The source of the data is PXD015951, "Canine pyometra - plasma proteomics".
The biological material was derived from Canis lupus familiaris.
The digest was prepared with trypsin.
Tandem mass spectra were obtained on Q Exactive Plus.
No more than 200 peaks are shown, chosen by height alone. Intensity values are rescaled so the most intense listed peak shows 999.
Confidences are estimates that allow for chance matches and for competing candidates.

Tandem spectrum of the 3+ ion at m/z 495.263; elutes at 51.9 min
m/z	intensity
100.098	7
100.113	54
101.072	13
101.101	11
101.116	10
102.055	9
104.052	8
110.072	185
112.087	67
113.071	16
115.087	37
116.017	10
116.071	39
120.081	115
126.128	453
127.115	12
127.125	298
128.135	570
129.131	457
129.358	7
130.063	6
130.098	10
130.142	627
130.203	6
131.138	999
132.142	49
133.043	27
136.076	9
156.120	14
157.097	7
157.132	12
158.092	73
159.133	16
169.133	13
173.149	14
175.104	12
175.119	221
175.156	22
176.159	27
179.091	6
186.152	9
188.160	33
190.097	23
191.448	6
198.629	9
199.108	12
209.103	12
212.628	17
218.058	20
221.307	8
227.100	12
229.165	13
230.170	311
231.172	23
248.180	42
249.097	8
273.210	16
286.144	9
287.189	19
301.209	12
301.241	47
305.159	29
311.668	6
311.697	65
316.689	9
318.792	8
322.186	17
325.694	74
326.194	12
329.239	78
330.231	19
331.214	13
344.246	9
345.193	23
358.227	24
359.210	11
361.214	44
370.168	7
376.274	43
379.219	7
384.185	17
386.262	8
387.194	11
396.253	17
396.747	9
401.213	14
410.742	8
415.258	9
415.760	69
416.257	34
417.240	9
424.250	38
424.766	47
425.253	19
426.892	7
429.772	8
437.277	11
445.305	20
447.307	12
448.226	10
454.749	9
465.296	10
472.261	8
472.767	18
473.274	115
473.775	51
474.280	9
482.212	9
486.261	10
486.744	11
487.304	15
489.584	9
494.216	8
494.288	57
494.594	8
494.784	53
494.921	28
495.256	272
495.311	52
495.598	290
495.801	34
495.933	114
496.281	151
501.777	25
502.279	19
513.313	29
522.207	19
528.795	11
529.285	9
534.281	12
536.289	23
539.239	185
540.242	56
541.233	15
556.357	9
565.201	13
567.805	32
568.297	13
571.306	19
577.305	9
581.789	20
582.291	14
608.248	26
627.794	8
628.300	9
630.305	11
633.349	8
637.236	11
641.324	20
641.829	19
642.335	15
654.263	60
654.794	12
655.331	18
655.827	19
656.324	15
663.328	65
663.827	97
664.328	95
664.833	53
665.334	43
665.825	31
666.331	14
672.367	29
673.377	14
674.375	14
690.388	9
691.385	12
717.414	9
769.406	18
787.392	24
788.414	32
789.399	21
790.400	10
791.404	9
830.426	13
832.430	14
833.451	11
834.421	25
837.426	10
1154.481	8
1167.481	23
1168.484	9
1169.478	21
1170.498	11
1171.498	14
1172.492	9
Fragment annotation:
- y1+, 175.119
- y2+, 322.186
- y3+, 482.212
- y4+, 539.239
- y5+, 654.263
- b1+, 358.227
- b3++, 415.760
- b4++, 473.274
- b5++, 501.777
- b6++, 581.789
- b7++, 655.331
- y1-NH3+, 158.092
- y2-NH3+, 305.159
- y4-NH3+, 522.207
- y5-NH3+, 637.236
- a1+, 330.231
- prec-NH3+++, 489.584
- immonium Q, 101.072
- immonium R-NH3, 112.087
- immonium F, 120.081
- immonium C(cam), 133.043
- cleaved tag, 230.170
- reporter ion, 126.128
- reporter ion, 127.125
- reporter ion, 128.135
- reporter ion, 129.131
- reporter ion, 130.142
- reporter ion, 131.138
- reporter ion isotope, 132.142
- cleaved tag isotope, 231.172
- b4++ isotope, 473.775
- b4++ 2nd isotope, 474.280
- b5++ isotope, 502.279
- y4+ isotope, 540.242
- b6++ isotope, 582.291
- b7++ isotope, 655.827
- b7++ 2nd isotope, 656.324
Match: [TMT6plex]-QK[TMT6plex]DN[Deamidated]GC[Carbamidomethyl]FR, confident, 99%
Chemical formula: C57[13C]8H104N16[15N]2O19S | Monoisotopic mass: 1482.7655 Da | Share of listed intensity explained: 57% | Bonds covered: 6 of 7 | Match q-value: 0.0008 | From protein: Alpha-2-macroglobulin (A2M, A0A8C0PDB0) | Neutral mass: 1482.767 Da | Order not shown by the fragments: K2-D3